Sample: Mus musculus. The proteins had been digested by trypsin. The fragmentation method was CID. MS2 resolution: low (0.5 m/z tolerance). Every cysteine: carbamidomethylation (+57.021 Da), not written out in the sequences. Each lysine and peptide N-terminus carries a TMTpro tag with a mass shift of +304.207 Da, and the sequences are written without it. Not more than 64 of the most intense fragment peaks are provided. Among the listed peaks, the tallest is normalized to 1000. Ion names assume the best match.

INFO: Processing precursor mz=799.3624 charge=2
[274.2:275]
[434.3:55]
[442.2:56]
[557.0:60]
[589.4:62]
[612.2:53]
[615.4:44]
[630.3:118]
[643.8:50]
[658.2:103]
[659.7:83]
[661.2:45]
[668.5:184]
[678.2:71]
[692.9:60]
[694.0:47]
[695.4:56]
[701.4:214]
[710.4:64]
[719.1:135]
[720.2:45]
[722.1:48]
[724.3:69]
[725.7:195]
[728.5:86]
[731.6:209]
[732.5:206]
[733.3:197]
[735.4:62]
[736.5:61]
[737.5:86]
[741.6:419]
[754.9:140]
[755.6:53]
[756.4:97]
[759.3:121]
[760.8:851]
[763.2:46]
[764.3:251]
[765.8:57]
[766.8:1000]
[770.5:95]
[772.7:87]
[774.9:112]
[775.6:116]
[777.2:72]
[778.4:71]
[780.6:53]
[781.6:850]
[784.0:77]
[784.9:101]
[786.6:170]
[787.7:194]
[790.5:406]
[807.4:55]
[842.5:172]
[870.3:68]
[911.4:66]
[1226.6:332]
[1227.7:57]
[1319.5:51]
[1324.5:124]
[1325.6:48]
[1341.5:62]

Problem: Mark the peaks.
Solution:
y2 274.2
y5 589.4
y6 756.4
b1 442.2
b3 630.3
b5 842.5
b9 1324.5
y6-H3PO4 658.2
y8-H3PO4 870.3
b3-H2O 612.2
b6-H3PO4 911.4
b9-H3PO4 1226.6
precursor-H2O^2 790.5
b9-H3PO4 iso1 1227.7

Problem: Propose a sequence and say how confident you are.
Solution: HSTPDS[+79.9663]AEDVR
P(correct): 0.98

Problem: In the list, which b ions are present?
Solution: b1, b3, b5 and b9.

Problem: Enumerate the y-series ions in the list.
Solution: y2, y5 and y6.

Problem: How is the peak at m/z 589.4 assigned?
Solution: The peak at m/z 589.4 is assigned to y5, which represents the last 5 residues (AEDVR), charge 1+.